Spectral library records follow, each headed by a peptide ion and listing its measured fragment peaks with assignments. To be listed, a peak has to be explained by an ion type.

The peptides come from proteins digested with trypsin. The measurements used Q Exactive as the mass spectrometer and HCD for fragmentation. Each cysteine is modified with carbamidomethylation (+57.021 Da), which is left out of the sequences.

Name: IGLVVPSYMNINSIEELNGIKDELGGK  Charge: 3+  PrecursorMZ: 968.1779
(129.102 14) (y1-H2O);
(136.076 27) (Imm-Y);
(143.118 12) (a2);
(147.112 6) (y1);
(171.113 33) (b2);
(204.134 6) (y2);
(228.134 5) (internal LGG);
(261.156 27) (y3);
(270.181 100) (internal GLV);
(284.197 84) (b3);
(330.144 17) (internal PSY-H2O);
(348.156 26) (internal PSY);
(355.270 62) (a4);
(369.250 59) (internal GLVV);
(374.241 12) (y4);
(383.265 58) (b4);
(409.154 6) (internal YMN);
(454.340 16) (a5);
(482.333 11) (b5);
(485.272 5) (y5-H2O);
(503.283 13) (y5);
(593.241 18) (internal PSYMN);
(618.309 16) (y6);
(706.325 21) (internal PSYMNI);
(746.405 25) (y7);
(916.515 18) (y9);
(1030.557 14) (y10);
(1143.634 9) (y11);
(1202.594 12) (y22-NH3++);
(1211.105 21) (y22++);
(1211.602 39) (y22++ 13C);
(1272.669 9) (y12);
(1384.704 5) (y13-NH3);
(1401.734 12) (y13);
(1601.830 8) (y15);
(1715.890 12) (y16);
(1716.879 16) (y16 13C)
P(correct): 99%

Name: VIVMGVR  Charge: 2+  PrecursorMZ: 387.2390
(129.103 10) (internal GV-CO);
(157.097 2) (internal GV);
(158.092 11) (y1-NH3);
(175.119 40) (y1);
(185.165 77) (a2);
(189.070 3) (internal MG);
(203.121 7) (internal VM-CO);
(213.160 25) (b2);
(231.117 5) (internal VM);
(257.161 4) (y2-NH3);
(274.188 2) (y2);
(288.138 10) (internal VMG);
(312.228 2) (b3);
(314.183 11) (y3-NH3);
(331.209 14) (y3);
(425.262 18) (b4-H2O);
(445.223 8) (y4-NH3);
(462.250 31) (y4);
(544.294 5) (y5-NH3);
(561.318 100) (y5);
(674.403 13) (y6)
P(correct): 99%